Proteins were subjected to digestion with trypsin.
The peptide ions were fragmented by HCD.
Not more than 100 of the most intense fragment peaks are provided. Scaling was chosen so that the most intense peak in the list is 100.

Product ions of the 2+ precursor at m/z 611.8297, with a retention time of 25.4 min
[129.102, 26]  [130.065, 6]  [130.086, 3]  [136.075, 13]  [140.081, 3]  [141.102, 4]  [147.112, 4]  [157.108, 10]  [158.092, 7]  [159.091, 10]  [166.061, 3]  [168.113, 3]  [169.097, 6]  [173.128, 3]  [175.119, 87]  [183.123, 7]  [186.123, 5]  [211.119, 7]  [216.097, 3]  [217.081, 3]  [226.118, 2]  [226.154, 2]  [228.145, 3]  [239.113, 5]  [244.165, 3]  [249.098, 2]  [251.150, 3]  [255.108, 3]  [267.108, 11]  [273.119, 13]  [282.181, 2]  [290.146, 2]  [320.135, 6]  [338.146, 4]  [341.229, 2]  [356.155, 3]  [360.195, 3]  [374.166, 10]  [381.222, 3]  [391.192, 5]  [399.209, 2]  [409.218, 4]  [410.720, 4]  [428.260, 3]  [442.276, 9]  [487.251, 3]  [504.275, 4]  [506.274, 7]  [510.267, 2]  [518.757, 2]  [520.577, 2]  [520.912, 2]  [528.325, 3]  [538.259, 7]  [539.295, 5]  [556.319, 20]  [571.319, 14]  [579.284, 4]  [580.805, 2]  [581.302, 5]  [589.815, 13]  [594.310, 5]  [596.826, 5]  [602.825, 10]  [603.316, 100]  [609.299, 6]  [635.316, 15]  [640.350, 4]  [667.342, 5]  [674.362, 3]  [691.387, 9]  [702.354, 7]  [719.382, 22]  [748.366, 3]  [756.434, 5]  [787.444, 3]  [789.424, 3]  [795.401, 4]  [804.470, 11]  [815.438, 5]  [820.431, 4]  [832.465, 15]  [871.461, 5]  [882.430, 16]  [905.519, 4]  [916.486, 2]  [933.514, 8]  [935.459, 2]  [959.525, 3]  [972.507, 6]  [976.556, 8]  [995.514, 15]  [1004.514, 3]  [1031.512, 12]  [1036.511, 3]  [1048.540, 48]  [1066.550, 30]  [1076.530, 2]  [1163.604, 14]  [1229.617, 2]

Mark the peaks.
603.316 [precursor-NH3(2+)]; 175.119 [y1]; 1048.540 [b9]; 1066.550 [y9]; 719.382 [b6]; 556.319 [b5]; 882.430 [y7]; 995.514 [y8]; 832.465 [b7]; 136.075 [imm(Y)]; 273.119 [y2-NH3]; 1031.512 [b9-NH3]; 804.470 [a7]; 157.108 [y1-H2O]; 374.166 [y3-NH3]; 602.825 [precursor-H2O(2+)]; 691.387 [a6]; 933.514 [b8]; 158.092 [y1-NH3]; 702.354 [b6-NH3]; 211.119 [b2-NH3]; 667.342 [y5]; 539.295 [b5-NH3]; 391.192 [y3]; 815.438 [b7-NH3]; 905.519 [a8]; 504.275 [y4]; 795.401 [y6]; 528.325 [a5]; 217.081 [int. TD]; 228.145 [b2]; 216.097 [int. SQ]; 428.260 [b4]; 360.195 [b6(2+)]; 487.251 [y4-NH3]; 916.486 [b8-NH3]; 341.229 [b3]; 290.146 [y2]

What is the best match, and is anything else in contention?
RALSQYLTDR
Est. probability: 99%

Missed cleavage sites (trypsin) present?
Cleavage was missed after R1, for a total of 1.

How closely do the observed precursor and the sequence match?
We calculate m/z 611.8306, so the error is -1.4 ppm.

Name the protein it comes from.
Perforin-1 (PRF1, P14222), residues 362 to 371.